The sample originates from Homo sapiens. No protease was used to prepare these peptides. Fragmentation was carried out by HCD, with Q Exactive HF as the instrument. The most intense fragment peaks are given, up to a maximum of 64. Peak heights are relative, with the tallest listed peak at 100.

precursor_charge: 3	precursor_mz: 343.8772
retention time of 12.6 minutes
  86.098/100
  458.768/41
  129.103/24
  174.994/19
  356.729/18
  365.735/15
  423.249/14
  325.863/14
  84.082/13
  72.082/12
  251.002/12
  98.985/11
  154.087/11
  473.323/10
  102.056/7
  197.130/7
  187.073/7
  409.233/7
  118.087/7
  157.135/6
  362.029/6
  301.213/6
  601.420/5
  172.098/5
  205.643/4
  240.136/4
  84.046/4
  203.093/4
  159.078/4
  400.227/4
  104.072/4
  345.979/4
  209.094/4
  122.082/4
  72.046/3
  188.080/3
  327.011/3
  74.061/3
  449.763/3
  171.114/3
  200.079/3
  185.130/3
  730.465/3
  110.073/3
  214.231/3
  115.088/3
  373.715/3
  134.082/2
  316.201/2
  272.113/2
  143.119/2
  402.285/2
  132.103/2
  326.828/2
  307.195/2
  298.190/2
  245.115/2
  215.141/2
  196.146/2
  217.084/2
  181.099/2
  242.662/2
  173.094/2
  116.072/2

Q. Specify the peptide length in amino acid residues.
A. Length: 9 residues.

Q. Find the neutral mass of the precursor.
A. 1028.610 Da, found by subtracting 1.00728 from the m/z and multiplying the difference by 3.

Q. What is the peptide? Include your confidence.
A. IADEKARKV
How sure: almost certain, 99%
Not ruled out: -

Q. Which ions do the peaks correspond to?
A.
72.082 imm V
84.046 imm E-H2O
84.082 imm K-NH3
86.098 imm L/I
102.056 imm E
118.087 y1
157.135 a2
159.078 AD-CO internal
185.130 b2
187.073 AD internal
301.213 y5(2+)
356.729 y6-H2O(2+)
365.735 y6(2+)
402.285 y3
423.249 y7(2+)
449.763 y8-H2O(2+)
458.768 y8(2+)
473.323 y4
601.420 y5
730.465 y6

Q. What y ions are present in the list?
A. y1, y3, y4, y5, y6, y7 and y8.

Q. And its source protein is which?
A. Endogenous retrovirus group K member 7 Gag polyprotein (ERVK-7, P63130), residues 466 to 474; the same sequence is also encoded elsewhere (other genes: 5).